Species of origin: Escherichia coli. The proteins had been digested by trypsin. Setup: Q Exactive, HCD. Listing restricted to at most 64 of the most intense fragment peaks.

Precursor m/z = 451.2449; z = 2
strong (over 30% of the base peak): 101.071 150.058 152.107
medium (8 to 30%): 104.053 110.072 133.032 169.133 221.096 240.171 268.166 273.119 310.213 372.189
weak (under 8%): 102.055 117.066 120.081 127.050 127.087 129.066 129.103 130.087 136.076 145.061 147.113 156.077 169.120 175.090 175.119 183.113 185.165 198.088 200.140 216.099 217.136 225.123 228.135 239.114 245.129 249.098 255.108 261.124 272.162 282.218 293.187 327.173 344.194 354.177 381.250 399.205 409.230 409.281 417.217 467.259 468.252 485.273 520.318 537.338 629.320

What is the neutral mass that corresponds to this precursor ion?
The m/z less the proton mass (1.00728), all multiplied by 2, is 900.475 Da.

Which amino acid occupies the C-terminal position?
Methionine, i.e. M.

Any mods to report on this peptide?
Yes, it bears crotonylation on K6.

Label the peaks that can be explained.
[(101.071, "immonium Q"), (104.053, "immonium M"), (117.066, "a2"), (127.050, "b2-H2O"), (145.061, "b2"), (150.058, "y1"), (221.096, "y2"), (255.108, "b3-H2O"), (273.119, "b3"), (344.194, "a4"), (354.177, "b4-H2O"), (372.189, "b4"), (381.250, "IK(cr)A internal"), (399.205, "y3-H2O"), (409.281, "VIK(cr) internal"), (417.217, "y3"), (467.259, "b5-H2O"), (485.273, "b5"), (537.338, "QVIK(cr) internal")]

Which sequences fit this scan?
- GSQVIK(cr)AM (prob. 90%)

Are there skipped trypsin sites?
Missed sites: 0.

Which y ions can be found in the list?
y1, y2 and y3.

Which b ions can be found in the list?
b2, b3, b4 and b5.